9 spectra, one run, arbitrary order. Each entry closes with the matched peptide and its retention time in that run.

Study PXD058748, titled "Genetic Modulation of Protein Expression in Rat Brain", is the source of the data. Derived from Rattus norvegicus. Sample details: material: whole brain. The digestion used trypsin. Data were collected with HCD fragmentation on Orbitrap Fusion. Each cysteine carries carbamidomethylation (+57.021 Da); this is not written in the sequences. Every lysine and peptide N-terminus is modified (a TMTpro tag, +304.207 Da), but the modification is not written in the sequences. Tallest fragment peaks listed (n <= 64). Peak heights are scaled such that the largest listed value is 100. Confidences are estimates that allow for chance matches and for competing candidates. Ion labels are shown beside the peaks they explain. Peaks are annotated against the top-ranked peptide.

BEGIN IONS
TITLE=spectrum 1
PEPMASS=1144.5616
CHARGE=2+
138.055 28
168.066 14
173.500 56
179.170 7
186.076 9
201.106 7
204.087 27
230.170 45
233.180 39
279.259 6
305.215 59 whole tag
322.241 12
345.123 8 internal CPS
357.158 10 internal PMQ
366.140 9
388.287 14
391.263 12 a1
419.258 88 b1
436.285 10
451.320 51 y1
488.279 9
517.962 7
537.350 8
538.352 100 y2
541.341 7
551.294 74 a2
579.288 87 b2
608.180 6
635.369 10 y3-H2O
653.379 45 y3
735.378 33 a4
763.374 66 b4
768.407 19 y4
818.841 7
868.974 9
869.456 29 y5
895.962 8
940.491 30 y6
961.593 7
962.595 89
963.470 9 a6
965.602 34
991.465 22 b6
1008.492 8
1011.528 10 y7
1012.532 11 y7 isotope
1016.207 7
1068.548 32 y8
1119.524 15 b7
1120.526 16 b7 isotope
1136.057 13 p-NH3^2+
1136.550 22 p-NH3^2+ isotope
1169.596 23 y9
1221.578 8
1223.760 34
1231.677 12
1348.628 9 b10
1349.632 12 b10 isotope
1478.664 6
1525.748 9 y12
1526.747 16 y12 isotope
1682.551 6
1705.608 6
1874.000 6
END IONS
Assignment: NCPSPMQTGAATDDSK [high]
tR = 25.6 min

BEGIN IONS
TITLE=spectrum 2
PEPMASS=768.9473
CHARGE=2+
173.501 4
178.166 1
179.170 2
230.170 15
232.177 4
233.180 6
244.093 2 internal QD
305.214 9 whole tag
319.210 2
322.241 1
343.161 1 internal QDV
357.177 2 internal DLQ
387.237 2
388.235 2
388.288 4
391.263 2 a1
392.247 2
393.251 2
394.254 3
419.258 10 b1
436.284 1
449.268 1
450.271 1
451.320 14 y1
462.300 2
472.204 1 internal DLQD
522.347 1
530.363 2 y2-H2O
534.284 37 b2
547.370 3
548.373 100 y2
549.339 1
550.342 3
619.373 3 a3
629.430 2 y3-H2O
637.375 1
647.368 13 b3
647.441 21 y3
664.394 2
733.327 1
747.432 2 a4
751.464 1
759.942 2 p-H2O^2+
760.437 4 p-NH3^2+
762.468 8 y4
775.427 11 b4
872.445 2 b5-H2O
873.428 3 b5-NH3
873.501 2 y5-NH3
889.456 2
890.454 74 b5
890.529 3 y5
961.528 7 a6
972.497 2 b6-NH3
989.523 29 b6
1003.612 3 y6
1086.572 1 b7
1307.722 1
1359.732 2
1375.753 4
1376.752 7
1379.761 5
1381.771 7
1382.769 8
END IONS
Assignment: NDLQDVPK [high]
tR = 34.0 min

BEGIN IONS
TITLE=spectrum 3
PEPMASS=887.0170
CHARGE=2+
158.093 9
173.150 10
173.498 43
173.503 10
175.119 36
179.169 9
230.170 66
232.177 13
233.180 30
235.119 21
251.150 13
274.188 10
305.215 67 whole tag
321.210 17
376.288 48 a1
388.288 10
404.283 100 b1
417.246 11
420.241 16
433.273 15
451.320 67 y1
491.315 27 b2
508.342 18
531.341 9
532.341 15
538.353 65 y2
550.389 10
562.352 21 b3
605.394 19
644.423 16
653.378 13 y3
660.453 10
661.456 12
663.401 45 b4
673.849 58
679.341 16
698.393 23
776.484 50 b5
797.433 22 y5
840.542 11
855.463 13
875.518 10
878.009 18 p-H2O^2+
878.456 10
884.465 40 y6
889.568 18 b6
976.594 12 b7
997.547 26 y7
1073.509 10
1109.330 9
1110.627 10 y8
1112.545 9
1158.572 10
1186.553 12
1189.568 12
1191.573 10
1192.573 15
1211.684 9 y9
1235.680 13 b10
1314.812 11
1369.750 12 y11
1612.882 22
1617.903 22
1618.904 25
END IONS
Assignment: VSATLLSGSDSK [high]
tR = 50.8 min

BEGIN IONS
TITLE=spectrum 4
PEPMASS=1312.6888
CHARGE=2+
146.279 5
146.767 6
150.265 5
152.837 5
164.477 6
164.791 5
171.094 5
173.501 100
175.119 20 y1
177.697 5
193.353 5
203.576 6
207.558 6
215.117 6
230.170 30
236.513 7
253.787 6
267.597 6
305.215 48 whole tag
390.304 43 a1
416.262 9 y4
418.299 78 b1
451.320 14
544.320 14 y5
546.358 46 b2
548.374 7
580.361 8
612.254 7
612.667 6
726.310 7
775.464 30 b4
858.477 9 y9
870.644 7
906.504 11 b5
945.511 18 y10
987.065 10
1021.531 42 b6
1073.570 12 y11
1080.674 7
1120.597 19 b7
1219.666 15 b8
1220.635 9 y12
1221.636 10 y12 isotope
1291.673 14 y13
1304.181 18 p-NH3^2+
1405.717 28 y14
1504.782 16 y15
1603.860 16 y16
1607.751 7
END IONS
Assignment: IQTQMDVVNAFQSGGSIQGALR [high]
tR = 85.8 min

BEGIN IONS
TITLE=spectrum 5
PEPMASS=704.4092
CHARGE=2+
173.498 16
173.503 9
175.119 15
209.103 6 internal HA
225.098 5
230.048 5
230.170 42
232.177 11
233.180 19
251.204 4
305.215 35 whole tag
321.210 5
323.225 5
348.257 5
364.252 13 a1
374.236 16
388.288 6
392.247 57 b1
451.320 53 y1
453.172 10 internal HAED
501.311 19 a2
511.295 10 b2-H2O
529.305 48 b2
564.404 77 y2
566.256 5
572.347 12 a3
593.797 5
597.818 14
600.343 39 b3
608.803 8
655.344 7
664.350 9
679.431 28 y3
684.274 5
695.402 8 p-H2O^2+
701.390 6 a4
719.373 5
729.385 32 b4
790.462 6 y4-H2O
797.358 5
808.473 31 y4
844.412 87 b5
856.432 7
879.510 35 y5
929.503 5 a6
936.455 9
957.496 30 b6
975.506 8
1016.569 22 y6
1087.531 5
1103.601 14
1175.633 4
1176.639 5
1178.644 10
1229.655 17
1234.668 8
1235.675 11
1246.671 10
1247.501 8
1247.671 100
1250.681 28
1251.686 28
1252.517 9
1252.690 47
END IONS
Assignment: SHAEDLK [high]
tR = 16.2 min

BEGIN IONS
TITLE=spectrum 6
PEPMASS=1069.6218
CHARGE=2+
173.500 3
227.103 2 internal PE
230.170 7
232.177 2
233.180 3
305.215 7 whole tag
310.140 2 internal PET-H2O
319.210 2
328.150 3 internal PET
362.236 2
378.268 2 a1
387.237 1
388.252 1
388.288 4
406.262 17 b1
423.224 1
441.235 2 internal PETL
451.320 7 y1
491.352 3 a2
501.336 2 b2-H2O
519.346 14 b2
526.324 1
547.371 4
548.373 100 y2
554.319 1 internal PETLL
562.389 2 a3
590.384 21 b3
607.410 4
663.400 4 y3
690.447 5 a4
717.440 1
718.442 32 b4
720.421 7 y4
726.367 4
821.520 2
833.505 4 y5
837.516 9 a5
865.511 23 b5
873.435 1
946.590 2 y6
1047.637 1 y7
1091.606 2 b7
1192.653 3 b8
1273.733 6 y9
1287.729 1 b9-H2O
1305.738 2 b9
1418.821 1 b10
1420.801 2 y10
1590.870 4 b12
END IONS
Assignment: TLAQFPETLLGDPK [high]
tR = 91.2 min

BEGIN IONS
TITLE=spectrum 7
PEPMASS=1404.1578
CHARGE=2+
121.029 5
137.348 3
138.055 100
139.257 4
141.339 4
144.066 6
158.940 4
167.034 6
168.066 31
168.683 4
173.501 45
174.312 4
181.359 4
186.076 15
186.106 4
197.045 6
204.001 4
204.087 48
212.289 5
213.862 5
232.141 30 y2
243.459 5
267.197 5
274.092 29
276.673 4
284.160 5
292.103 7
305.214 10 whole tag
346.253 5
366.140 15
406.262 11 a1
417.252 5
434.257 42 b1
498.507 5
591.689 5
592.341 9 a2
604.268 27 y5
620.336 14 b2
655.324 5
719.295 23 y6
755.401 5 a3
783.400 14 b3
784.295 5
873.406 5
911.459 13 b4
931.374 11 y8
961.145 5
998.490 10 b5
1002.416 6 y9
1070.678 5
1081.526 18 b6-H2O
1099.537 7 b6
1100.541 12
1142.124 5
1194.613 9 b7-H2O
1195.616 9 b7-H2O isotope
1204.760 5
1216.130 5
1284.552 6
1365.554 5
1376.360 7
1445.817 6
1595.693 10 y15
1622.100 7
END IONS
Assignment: EWYQSTIPQSPSPAPDDQEDGR [high]
tR = 50.4 min

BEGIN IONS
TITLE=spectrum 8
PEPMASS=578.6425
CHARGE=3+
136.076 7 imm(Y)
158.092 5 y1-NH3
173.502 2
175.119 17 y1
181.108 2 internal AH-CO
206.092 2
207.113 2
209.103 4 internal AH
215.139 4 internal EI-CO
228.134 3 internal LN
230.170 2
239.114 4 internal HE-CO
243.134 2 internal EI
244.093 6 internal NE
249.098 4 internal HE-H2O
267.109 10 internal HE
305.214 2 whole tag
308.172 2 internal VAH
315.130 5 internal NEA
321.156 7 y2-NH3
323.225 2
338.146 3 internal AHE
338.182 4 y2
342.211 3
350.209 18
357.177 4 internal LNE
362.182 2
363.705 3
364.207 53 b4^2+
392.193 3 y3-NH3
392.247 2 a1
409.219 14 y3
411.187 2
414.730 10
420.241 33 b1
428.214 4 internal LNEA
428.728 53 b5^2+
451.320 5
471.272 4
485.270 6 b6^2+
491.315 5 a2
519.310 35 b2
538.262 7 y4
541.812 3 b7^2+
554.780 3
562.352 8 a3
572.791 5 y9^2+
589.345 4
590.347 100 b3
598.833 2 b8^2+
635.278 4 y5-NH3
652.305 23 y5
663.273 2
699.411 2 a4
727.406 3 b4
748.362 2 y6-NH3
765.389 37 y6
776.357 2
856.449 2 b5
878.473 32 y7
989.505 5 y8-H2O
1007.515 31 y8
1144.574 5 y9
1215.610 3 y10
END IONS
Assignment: DVAHEILNEAYR [high]
tR = 52.6 min

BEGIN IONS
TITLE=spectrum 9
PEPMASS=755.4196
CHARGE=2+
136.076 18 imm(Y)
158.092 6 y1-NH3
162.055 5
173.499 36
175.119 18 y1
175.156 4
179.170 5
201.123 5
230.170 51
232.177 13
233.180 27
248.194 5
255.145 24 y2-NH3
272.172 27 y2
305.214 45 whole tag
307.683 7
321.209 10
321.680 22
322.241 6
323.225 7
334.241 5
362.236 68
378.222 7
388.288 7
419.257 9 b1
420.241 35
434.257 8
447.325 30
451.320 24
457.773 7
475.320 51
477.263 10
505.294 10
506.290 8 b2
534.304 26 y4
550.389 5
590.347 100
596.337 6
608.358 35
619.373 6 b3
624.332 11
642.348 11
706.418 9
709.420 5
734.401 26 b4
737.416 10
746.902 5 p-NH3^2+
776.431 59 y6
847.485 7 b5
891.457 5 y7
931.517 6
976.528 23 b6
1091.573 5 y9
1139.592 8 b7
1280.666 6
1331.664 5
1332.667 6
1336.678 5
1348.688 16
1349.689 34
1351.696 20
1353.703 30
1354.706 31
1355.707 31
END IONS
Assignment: NSIDLEYVPR [fairly high]
tR = 51.0 min